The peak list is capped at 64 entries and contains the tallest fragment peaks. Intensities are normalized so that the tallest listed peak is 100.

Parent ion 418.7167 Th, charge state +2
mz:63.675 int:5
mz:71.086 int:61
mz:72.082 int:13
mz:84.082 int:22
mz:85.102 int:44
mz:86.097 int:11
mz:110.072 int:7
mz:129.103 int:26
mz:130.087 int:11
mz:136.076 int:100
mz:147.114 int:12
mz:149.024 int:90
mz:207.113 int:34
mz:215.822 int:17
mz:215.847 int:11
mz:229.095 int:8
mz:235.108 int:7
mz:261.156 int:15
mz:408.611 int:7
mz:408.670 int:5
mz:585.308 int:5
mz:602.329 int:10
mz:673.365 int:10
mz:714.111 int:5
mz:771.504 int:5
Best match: YANNINK [0.95]
Share of listed intensity explained: 48%
Cleavages seen: 4 of 6
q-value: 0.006
Protein's organism: Plasmodium falciparum
Measured neutral mass: 835.419 Da
Explained peaks:
mz:63.675 int:5 n/a
mz:71.086 int:61 n/a
mz:72.082 int:13 n/a
mz:84.082 int:22 imm. K-NH3
mz:85.102 int:44 n/a
mz:86.097 int:11 imm. L/I
mz:110.072 int:7 n/a
mz:129.103 int:26 y1-H2O
mz:130.087 int:11 y1-NH3
mz:136.076 int:100 imm. Y
mz:147.114 int:12 y1
mz:149.024 int:90 n/a
mz:207.113 int:34 a2
mz:215.822 int:17 n/a
mz:215.847 int:11 n/a
mz:229.095 int:8 n/a
mz:235.108 int:7 b2
mz:261.156 int:15 y2
mz:408.611 int:7 n/a
mz:408.670 int:5 n/a
mz:585.308 int:5 n/a
mz:602.329 int:10 y5
mz:673.365 int:10 y6
mz:714.111 int:5 n/a
mz:771.504 int:5 n/a

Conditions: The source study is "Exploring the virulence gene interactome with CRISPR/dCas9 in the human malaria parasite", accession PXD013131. Origin (species): Plasmodium falciparum 3D7. The sample: strain: 3D7. Digestion protease: trypsin. Acquisition: HCD on Q Exactive HF-X.